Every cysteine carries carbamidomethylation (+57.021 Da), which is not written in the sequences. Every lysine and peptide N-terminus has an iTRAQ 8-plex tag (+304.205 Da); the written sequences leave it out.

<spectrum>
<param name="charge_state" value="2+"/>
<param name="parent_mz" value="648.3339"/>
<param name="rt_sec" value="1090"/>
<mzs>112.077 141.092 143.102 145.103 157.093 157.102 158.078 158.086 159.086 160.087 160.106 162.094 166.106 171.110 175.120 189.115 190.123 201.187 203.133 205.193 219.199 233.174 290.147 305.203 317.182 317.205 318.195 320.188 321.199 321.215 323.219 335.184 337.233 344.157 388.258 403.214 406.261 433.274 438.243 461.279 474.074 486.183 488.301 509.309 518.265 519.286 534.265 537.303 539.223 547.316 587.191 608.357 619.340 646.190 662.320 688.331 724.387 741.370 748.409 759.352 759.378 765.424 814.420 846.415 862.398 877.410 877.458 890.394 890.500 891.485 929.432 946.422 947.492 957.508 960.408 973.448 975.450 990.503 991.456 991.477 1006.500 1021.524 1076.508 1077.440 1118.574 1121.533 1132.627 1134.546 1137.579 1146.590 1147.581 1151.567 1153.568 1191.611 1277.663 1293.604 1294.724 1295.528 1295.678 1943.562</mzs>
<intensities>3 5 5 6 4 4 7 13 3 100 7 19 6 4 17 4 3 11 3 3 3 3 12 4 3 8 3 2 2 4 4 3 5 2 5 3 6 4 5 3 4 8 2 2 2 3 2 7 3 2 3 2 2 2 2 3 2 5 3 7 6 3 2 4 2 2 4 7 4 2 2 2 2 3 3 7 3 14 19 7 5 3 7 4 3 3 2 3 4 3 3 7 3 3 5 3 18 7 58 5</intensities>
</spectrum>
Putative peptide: TMPSGLDDR (prob. 90%)
Elemental formula: C46[13C]7H90N15[15N]O19S
Explained intensity: 12%
Cleavages seen: 7 of 8
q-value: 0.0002
Source protein: Dedicator of cytokinesis protein 1 (Dock1, Q8BUR4)
Residues: 1616-1624
Protein's organism: Mus musculus
Measured neutral mass: 1294.653 Da
Residues the ladder does not order: S4-G5
Peak labels: y1+ (175.12); y2+ (290.15); y8+ (890.39); y7+ (759.35); b2+ (537.30); b1+ (406.26); b7+ (1006.50); b8+ (1121.53); b2-H2O+ (519.29); y4+ (518.27); a2+ (509.31); y6+ (662.32); b6+ (891.49)

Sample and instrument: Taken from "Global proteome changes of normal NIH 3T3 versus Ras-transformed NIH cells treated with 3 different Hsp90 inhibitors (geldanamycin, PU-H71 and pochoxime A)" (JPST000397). Species sampled: Mus musculus. Experimental condition: material: cultured fibroblast cells; time: 24 h treatment; medium: DMEM with 10% fetal bovine serum; mixed in run: normal NIH-3T3 and Ras-transformed NIH-3T3 cells treated with vehicle (DMSO), geldanamycin, PU-H71 or pochoxime A. Proteolysis was carried out with trypsin. Instrument: TripleTOF 5600.